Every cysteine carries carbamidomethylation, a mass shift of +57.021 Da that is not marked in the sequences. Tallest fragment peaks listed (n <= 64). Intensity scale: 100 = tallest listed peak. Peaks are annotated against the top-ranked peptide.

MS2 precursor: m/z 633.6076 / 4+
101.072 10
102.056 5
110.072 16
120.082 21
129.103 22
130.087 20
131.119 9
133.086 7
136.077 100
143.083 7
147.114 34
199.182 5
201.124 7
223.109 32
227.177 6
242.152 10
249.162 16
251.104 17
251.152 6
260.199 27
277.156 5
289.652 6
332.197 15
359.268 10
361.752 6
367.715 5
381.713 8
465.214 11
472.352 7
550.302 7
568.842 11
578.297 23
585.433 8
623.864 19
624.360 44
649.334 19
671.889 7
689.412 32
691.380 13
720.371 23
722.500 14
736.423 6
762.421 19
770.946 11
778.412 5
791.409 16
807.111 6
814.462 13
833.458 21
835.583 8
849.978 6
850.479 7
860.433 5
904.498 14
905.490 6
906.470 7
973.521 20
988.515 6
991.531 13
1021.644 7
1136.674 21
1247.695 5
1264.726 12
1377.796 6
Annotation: 147.114 = y_1; 260.199 = y_2; 359.268 = y_3; 472.352 = y_4; 585.433 = y_5; 722.500 = y_6; 361.752 = y_6^2+; 835.583 = y_7; 1021.644 = y_9; 1136.674 = y_10; 568.842 = y_10^2+; 1264.726 = y_11; 689.412 = y_12^2+; 770.946 = y_13^2+; 814.462 = y_14^2+; 849.978 = y_15^2+; 578.297 = b_5; 289.652 = b_5^2+; 691.380 = b_6; 762.421 = b_7; 381.713 = b_7^2+; 833.458 = b_8; 904.498 = b_9; 991.531 = b_10; 129.103 = y_1-18; 130.087 = y_1-17; 1247.695 = y_11-17; 623.864 = y_11-18^2+; 624.360 = y_11-17^2+; 973.521 = b_10-18; 550.302 = a_5; 143.083 = AA internal; 199.182 = LL-28 internal; 223.109 = SY-28 internal; 227.177 = LL internal; 242.152 = LQ internal; 249.162 = YL-28 internal; 251.104 = SY internal; 251.152 = LH internal; 277.156 = YL internal; 465.214 = PTHE internal; 649.334 = PTHEIA internal; 101.072 = immonium Q; 102.056 = immonium E; 110.072 = immonium H; 136.077 = immonium Y; 850.479 = y_15^2+ isotope
ID: IPTHEIAAASYLQDDALHLLVLK
Assignment confidence: 99%
Close rivals: n/a
Modifications: none | Monoisotopic mass: 2530.3795 Da | Mass error: +8.6 ppm | Explained intensity: 82% | Bond coverage: 17 of 22 | Observed mass: 2530.401 Da

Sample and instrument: Derived from Homo sapiens. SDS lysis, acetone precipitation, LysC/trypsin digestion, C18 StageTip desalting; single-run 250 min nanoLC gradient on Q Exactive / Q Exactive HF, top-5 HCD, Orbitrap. Experimental condition: material: cell line; strain: TYKNU. Digestion: trypsin. Fragmentation was done with HCD.